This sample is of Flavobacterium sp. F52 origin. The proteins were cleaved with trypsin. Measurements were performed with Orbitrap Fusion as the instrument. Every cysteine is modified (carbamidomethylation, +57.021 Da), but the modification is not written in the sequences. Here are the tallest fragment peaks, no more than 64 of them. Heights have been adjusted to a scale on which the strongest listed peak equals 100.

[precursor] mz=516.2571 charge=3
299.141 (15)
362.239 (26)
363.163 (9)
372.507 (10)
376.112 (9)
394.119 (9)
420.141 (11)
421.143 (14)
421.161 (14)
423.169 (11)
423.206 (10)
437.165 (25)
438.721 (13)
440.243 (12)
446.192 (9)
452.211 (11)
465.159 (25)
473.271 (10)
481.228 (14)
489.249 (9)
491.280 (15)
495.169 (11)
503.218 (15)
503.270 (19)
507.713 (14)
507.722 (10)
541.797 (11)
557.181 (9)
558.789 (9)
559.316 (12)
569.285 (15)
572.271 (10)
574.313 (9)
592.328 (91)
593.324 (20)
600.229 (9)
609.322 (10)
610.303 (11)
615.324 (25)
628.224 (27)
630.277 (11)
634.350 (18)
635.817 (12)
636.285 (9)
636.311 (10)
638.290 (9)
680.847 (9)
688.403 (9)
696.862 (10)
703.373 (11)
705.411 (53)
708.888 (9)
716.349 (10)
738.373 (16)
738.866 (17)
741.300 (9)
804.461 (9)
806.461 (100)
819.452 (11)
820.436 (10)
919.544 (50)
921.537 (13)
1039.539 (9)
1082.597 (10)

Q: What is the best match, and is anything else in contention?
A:
  ADDYYITITESKK (99%)

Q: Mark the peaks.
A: 806.461: y7 | 592.328: y5 | 705.411: y6 | 919.544: y8 | 628.224: b5 | 362.239: y3 | 465.159: b4 | 437.165: a4 | 738.373: y12++ | 491.280: y4 | 541.797: y9++ | 473.271: y4-H2O | 1082.597: y9 | 680.847: y11++ | 741.300: b6 | 600.229: a5 | 557.181: int. DDYY | 574.313: y5-H2O

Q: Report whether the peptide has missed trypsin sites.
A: 1, located after K12.

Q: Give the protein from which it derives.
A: DUF3276 family protein (EJB19_13480, A0AA94F3Y9, Flavobacterium columnare), residues 35 to 47; it is shared, with other genes numbering 6.